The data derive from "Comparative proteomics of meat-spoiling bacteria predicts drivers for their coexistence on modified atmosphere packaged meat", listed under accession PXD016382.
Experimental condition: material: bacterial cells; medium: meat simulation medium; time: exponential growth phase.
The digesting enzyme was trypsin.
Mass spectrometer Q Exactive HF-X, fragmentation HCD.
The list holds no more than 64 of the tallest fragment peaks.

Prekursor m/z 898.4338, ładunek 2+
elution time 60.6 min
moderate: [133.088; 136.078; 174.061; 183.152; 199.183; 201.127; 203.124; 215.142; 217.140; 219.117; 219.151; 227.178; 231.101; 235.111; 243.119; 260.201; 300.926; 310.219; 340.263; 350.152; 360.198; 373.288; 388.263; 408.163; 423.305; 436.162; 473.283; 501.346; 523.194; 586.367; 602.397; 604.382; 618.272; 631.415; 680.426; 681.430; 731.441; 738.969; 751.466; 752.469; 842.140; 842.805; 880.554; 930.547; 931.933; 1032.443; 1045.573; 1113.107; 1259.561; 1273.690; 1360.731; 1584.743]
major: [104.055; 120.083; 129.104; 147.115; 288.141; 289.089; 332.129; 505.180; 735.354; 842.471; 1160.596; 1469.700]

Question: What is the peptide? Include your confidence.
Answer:
1) [+42.0106]-MDFSIDDAQETGAIIK, confident

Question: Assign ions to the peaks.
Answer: 147.115 (y1 +K); 260.201 (y2 +I); 373.288 (y3 +I); 501.346 (y5 +GA); 602.397 (y6 +T); 731.441 (y7 +E); 930.547 (y9 +AQ); 1045.573 (y10 +D); 1160.596 (y11 +D); 1273.690 (y12 +I); 1360.731 (y13 +S); 174.061 (b1 +[+42.0106]-M); 289.089 (b2 +D); 436.162 (b3 +F); 523.194 (b4 +S); 129.104 (y1-H2O); 842.471 (y8-NH3); 505.180 (b4-H2O); 618.272 (b5-H2O); 408.163 (a3); 104.055 (imm M); 120.083 (imm F)

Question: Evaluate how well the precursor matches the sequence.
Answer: m/z (calc) = 898.4246; error = +10.3 ppm.

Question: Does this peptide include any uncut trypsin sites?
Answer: No missed cleavages.